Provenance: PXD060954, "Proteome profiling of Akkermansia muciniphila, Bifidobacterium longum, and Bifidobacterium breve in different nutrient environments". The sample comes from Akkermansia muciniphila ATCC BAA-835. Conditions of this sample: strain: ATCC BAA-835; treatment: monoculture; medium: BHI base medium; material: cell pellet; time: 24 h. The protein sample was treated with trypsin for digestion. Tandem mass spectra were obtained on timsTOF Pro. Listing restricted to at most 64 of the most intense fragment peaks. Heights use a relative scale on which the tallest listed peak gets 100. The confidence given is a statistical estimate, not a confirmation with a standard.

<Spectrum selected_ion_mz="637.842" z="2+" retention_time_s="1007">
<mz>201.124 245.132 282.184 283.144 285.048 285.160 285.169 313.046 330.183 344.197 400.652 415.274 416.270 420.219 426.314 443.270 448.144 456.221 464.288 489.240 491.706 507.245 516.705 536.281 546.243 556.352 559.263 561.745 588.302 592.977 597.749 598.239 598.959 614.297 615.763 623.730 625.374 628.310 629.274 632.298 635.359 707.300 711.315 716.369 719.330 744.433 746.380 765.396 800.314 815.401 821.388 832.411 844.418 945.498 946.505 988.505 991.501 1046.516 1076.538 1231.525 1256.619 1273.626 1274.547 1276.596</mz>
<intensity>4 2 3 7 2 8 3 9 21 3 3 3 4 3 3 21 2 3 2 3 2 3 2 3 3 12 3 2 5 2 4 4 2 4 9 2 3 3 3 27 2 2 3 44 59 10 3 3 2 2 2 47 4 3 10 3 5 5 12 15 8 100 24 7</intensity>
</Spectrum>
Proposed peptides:
  VVMIISPDSTGR (0.99)
Cleavages seen: 7 of 11
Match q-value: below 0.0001
Species: Akkermansia muciniphila
Order taken from the database: P7-D8, S9-R12
Assigned peaks:
b3: 330.183
internal-VMI: 344.197
a4: 415.274
y4: 420.219
b4: 443.270
b5: 556.352
y11++: 588.302
b6-H2O: 625.374
y6: 632.298
y7: 719.330
y8: 832.411
y9: 945.498
y10: 1076.538